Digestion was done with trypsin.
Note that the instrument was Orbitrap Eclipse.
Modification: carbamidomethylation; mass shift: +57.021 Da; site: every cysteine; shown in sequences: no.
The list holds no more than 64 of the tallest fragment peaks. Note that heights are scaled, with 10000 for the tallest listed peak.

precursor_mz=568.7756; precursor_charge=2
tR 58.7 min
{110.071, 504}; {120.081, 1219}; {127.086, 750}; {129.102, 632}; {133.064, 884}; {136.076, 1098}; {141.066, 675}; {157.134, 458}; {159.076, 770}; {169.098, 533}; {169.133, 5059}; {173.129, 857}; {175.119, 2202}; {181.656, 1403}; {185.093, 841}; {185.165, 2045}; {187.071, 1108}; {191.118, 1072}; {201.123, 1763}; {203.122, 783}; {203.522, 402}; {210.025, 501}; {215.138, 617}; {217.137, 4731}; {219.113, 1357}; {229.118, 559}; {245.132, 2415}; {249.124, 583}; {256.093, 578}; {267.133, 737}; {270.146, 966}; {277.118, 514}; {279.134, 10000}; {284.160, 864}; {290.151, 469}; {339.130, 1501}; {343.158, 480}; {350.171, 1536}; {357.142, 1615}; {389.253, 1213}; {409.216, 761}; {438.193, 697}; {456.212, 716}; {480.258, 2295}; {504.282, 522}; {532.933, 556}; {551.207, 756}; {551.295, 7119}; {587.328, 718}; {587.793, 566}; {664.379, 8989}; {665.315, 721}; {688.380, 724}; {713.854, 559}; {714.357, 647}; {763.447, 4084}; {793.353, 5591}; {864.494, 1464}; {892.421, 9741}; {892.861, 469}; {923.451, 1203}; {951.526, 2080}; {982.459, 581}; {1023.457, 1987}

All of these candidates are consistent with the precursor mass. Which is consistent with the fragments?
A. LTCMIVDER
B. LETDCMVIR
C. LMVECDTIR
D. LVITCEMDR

(C)
Totals of matched b and y ions: 3 for A, 2 for B, 7 for C and 4 for D.

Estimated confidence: secure, 99%
What each peak is:
175.119,y1
217.137,a2
245.132,b2
389.253,y3
438.193,y7-NH3²⁺
504.282,y4
793.353,y6
892.421,y7
1023.457,y8
Likely also present: ADSTVLAAAYR (2+), giving b2 187.071, y4 480.258, y5 551.295, y6 664.379, y7 763.447, y8 864.494, y9 951.526